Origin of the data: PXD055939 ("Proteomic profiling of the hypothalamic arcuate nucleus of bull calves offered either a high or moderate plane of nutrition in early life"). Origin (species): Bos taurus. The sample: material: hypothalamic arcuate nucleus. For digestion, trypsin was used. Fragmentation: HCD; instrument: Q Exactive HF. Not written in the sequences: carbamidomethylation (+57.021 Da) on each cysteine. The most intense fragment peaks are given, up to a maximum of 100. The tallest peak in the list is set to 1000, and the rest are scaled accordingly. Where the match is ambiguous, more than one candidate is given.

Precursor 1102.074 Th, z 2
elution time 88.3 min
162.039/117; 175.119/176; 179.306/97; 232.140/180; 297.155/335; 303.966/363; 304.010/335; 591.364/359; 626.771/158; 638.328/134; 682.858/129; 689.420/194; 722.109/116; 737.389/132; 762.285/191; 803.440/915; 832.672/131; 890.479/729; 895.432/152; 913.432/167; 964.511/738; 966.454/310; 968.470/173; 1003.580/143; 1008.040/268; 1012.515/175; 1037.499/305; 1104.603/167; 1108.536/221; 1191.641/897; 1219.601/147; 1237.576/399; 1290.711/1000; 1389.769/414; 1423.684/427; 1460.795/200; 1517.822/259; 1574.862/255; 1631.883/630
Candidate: TSSPAQGGGAVVSTLSPDLGFVR (confident)
Modifications: none
Calculated mass: 2202.1281 Da
Explained intensity: 64%
Bonds covered: 14 of 22
Taxon: Bos taurus
Fragment matches: y1 175.119 | y5 591.364 | y7 803.440 | y8 890.479 | y10 1104.603 | y11 1191.641 | y12 1290.711 | y13 1389.769 | y14 1460.795 | y15 1517.822 | y16 1574.862 | y17 1631.883 | y20^2+ 964.511 | y21^2+ 1008.040 | b11 913.432 | b12 1012.515 | b11-H2O 895.432 | int PAQ 297.155